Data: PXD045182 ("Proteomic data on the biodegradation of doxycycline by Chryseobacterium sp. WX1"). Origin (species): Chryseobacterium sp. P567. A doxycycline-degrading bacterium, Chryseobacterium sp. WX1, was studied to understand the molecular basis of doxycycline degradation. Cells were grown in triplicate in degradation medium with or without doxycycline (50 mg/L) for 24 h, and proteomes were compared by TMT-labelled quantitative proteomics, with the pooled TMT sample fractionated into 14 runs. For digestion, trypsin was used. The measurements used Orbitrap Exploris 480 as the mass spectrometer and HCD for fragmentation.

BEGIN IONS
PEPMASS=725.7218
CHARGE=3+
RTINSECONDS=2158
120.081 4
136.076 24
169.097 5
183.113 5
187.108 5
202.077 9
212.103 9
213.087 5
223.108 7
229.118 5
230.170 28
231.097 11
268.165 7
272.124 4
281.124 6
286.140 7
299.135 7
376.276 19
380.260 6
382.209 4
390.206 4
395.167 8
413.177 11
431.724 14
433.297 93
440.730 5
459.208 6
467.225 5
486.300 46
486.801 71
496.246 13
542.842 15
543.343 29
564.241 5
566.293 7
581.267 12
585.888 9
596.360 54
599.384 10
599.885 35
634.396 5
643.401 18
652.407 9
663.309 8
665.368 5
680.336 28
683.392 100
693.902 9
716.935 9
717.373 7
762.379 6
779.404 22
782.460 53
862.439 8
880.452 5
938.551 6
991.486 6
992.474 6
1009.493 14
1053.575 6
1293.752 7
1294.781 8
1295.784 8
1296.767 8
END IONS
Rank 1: NPSNPAVVTEIDGVVSYGK[TMT6plex], 99%
Formula: C93[13C]4H156N23[15N]O32; Theoretical neutral mass: 2174.1422 Da; Matched intensity: 62%; Bond coverage: 15 of 18; Order not shown by the fragments: N1-P2, P5-A6, G13-V14
Fragment assignments: 136.076 is immonium Y, 169.097 is internal PA, 187.108 is internal VS, 212.103 is b2, 213.087 is internal TE-H2O, 229.118 is internal ID, 230.170 is whole tag, 231.097 is internal TE, 268.165 is internal PAV, 272.124 is internal DGV, 281.124 is b3-H2O, 286.140 is internal IDG, 299.135 is b3, 376.276 is y1, 382.209 is internal NPAV, 395.167 is b4-H2O, 413.177 is b4, 433.297 is y2, 459.208 is internal TEID, 467.225 is internal PSNPA, 564.241 is b6-NH3, 566.293 is internal PSNPAV, 581.267 is b6, 596.360 is y3, 663.309 is b7-NH3, 680.336 is b7, 683.392 is y4, 762.379 is b8-NH3, 779.404 is b8, 782.460 is y5, 862.439 is b9-H2O, 880.452 is b9, 938.551 is y7, 991.486 is b10-H2O, 992.474 is b10-NH3, 1009.493 is b10, 1053.575 is y8